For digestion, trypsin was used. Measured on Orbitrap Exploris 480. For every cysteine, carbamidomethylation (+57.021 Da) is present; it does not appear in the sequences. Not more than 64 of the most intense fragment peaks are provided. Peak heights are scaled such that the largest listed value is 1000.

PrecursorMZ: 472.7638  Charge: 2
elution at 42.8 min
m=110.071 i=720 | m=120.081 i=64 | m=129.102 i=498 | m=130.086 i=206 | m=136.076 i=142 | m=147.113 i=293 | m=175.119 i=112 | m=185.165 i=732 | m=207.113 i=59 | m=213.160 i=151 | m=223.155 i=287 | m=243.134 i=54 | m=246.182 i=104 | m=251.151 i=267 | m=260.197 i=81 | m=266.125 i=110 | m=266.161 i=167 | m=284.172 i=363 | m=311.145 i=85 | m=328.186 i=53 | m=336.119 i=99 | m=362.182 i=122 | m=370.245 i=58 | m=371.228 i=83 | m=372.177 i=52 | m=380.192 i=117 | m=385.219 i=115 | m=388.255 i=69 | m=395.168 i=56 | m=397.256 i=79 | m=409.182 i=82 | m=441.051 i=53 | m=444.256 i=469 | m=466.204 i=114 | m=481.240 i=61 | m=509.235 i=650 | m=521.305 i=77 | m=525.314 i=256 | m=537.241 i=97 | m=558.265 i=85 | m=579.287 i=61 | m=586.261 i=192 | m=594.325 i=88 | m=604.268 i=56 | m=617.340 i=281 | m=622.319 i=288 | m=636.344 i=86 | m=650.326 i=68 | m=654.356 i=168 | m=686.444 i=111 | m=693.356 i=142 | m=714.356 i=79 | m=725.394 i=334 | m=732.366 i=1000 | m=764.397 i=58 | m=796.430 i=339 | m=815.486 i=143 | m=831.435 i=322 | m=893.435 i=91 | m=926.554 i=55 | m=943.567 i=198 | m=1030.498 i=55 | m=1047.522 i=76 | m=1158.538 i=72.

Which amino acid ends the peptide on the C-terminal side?
K = lysine.

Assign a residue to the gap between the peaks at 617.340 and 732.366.
The residue matching the gap of 115.026 is aspartate (D), residue mass 115.027.

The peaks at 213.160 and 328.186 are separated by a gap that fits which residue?
The interval measures 115.026 and matches aspartate (D), residue mass 115.027.

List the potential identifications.
LVDGYIHK, near certain

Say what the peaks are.
732.366 -> y6 | 185.165 -> a2 | 110.071 -> Imm-H | 129.102 -> y1-H2O | 284.172 -> y2 | 831.435 -> y7 | 147.113 -> y1 | 617.340 -> y5 | 130.086 -> y1-NH3 | 266.161 -> y2-H2O | 213.160 -> b2 | 136.076 -> Imm-Y | 336.119 -> int DGY | 397.256 -> y3 | 714.356 -> y6-H2O | 328.186 -> b3

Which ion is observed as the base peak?
For m/z 732.366, the assignment is y6: the last 6 residues (DGYIHK), charge 1+.